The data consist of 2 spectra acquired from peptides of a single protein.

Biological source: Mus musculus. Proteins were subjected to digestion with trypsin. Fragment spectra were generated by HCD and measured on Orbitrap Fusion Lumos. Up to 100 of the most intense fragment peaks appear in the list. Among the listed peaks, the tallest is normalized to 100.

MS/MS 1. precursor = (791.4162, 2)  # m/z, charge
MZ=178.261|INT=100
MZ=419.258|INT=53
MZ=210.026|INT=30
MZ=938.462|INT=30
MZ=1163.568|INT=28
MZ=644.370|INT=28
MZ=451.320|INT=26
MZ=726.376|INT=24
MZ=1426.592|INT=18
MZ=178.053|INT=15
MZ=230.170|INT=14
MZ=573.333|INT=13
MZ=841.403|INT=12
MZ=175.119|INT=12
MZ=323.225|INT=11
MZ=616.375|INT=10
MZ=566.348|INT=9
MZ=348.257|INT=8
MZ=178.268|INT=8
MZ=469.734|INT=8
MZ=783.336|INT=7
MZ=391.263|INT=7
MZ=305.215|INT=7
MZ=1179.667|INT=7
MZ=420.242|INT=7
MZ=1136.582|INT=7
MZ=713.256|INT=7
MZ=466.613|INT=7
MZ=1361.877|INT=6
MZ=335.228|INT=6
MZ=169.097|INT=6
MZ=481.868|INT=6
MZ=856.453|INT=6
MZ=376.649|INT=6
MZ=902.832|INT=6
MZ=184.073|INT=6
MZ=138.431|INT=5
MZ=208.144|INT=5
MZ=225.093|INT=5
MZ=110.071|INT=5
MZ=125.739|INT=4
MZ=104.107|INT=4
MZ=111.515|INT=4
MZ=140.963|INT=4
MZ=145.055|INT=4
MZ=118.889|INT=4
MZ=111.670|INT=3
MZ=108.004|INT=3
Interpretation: (+304.21)-NPGAPN(+0.98)C(+57.02)DK(+304.21)
Confidence: 99%
Matched peaks:
- whole tag, 305.215
- a1, 391.263
- b1, 419.258
- y1, 451.320
- y5++, 469.734
- y2, 566.348
- b3, 573.333
- a4, 616.375
- b4, 644.370
- y3, 726.376
- y4, 841.403
- b6, 856.453
- y5, 938.462
- y8, 1163.568

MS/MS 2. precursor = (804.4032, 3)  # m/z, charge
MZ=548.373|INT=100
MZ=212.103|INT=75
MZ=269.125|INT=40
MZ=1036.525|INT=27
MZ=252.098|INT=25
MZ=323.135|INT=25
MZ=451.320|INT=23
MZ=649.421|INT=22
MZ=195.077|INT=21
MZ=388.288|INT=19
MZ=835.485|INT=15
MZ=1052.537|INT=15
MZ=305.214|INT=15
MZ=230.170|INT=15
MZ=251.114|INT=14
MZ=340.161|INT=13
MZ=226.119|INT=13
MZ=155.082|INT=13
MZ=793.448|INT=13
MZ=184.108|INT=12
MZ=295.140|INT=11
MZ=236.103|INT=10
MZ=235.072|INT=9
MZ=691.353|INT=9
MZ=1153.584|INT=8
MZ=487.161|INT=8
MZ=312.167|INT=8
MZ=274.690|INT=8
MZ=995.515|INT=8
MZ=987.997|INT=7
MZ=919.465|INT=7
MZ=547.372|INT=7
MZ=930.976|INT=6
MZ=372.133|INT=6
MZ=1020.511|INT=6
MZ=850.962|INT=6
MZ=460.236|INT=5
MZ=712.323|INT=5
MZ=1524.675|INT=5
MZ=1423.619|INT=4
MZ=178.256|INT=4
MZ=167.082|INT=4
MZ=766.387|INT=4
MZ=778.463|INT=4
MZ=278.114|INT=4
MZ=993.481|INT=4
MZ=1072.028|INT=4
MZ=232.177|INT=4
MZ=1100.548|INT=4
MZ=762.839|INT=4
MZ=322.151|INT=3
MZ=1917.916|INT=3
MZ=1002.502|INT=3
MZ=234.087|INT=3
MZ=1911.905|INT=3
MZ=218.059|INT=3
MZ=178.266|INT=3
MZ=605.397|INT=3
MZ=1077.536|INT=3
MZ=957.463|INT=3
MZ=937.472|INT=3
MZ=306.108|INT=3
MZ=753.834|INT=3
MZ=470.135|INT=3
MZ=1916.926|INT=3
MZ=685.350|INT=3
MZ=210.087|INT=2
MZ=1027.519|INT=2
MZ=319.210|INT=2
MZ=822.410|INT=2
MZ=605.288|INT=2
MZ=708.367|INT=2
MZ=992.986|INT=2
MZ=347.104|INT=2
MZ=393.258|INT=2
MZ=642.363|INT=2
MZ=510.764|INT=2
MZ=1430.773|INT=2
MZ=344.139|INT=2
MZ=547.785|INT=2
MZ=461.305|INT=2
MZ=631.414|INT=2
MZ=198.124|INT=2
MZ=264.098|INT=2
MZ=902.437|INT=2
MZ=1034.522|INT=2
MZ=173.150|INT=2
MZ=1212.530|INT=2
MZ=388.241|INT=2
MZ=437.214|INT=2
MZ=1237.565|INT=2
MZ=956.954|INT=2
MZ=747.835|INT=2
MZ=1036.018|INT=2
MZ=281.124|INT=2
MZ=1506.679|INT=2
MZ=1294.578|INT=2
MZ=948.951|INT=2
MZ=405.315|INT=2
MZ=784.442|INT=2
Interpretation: NPGAPNC(+57.02)DK(+304.21)TGC(+57.02)GETPK(+304.21)
Confidence: 99%
Matched peaks:
- internal-PG, 155.082
- a2, 184.108
- b2-NH3, 195.077
- b2, 212.103
- internal-GC(+57.02), 218.059
- internal-PGA, 226.119
- b3-H2O, 251.114
- b3-NH3, 252.098
- b3, 269.125
- y2++, 274.690
- whole tag, 305.214
- a4, 312.167
- b4-H2O, 322.151
- b4-NH3, 323.135
- b4, 340.161
- internal-C(+57.02)GE, 347.104
- internal-PNC(+57.02), 372.133
- b5, 437.214
- y1, 451.320
- internal-PNC(+57.02)D, 487.161
- y2, 548.373
- y3-H2O, 631.414
- y3, 649.421
- internal-C(+57.02)DK(+304.21), 708.367
- y16+++, 766.387
- y4, 778.463
- y9-H2O++, 784.442
- y9++, 793.448
- internal-NC(+57.02)DK(+304.21), 822.410
- y5, 835.485
- y10++, 850.962
- internal-PNC(+57.02)DK(+304.21), 919.465
- y11++, 930.976
- y12++, 987.997
- y6, 995.515
- internal-PNC(+57.02)DK(+304.21)T, 1020.511
- y13-H2O++, 1027.519
- y7-H2O, 1034.522
- y13++, 1036.525
- y7, 1052.537
- y15++, 1100.548
- y8, 1153.584

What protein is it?
Sarcalumenin (Srl, Q7TQ48).

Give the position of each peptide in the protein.
NPGAPNCDK (450-458), NPGAPNCDKTGCGETPK (450-466).

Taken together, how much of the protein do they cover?
covered=17; length=472 residues; coverage=4%